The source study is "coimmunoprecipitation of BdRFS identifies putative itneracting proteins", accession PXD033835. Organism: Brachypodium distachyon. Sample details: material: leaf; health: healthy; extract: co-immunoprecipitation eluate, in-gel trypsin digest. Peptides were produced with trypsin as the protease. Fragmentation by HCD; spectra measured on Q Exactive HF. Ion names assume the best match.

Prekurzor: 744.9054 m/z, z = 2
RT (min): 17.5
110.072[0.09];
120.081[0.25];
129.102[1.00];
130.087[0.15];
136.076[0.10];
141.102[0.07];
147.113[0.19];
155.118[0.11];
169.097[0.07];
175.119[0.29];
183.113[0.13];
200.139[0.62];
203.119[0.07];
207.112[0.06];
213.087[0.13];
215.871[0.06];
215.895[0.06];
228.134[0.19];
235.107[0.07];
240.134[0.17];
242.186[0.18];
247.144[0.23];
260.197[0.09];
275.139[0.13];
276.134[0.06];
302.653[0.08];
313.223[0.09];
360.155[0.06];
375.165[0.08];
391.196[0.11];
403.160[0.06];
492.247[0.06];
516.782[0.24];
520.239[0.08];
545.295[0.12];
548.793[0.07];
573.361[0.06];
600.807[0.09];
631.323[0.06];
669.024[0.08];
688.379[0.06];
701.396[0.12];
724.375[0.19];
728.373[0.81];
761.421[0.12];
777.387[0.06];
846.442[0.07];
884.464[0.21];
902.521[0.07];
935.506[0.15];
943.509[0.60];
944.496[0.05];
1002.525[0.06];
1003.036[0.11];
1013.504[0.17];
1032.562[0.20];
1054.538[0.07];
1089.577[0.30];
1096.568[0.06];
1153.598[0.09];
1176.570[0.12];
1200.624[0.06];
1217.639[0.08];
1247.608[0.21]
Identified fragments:
* 175.119 = y1 +R
* 631.323 = y5
* 728.373 = y6 +P
* 884.464 = y8 +GV
* 1013.504 = y9 +E
* 1176.570 = y10 +Y
* 1247.608 = y11 +A
* 242.186 = b2 +LK
* 313.223 = b3 +A
* 761.421 = b7
* 360.155 = internal PFD
* 492.247 = internal KAYE
* 120.081 = imm F
* 136.076 = imm Y
Proposed sequence: LKAYEGVPPPFDR (very likely, 90%)
PTMs: none
Molecular formula: C70H105N17O19
Calculated monoisotopic mass: 1487.7773 Da
Precursor mass error: +12.7 ppm
Explained intensity: 27%
Protein match: 60S ribosomal protein L13a (LOC100846133, I1H4D4)
Position in protein: 107-119
Protein's organism: Brachypodium distachyon